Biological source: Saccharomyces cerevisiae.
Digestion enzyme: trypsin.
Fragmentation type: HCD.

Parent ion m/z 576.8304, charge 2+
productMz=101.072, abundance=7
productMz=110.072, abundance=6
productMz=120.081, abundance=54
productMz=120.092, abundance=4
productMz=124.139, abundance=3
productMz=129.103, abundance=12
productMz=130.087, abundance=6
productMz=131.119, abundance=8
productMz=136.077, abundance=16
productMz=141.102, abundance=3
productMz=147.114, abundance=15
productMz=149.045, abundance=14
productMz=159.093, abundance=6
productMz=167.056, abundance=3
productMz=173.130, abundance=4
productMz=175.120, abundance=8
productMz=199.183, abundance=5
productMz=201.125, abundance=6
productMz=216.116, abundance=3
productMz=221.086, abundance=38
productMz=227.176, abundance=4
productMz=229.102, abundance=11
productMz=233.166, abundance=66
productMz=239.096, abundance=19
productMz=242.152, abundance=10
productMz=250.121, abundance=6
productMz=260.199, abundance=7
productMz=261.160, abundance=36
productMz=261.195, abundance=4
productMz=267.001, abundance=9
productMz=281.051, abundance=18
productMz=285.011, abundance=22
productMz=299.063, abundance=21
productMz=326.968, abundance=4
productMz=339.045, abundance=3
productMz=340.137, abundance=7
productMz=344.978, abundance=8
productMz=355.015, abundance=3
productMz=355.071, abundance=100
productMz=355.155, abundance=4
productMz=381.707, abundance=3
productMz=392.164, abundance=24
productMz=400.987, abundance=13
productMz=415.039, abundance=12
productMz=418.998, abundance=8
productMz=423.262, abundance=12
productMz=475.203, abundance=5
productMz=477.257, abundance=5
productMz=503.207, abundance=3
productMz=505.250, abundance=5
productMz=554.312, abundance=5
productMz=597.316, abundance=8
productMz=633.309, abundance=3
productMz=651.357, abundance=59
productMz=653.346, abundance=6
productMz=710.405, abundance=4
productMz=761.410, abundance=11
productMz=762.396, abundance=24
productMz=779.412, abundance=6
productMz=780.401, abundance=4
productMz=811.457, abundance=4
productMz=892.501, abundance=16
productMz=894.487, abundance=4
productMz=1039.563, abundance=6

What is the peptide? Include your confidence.
LFIQPMYLK (confidence 99%)

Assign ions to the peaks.
y1 at 147.114; y2 at 260.199; y3 at 423.262; y5 at 651.357; y6 at 779.412; y7 at 892.501; y8 at 1039.563; b2 at 261.160; y1-18 at 129.103; y1-17 at 130.087; y6-17 at 762.396; a2 at 233.166; internal PMY at 392.164; internal PMYL at 505.250; imm(Q) at 101.072; imm(F) at 120.081; imm(Y) at 136.077

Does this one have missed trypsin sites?
Zero missed sites.

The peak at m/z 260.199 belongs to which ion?
At m/z 260.199 the ion is y2, which denotes the last 2 residues (LK), charge 1+.

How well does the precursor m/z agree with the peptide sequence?
From the calculated m/z, 576.8279, an error of +4.3 ppm follows.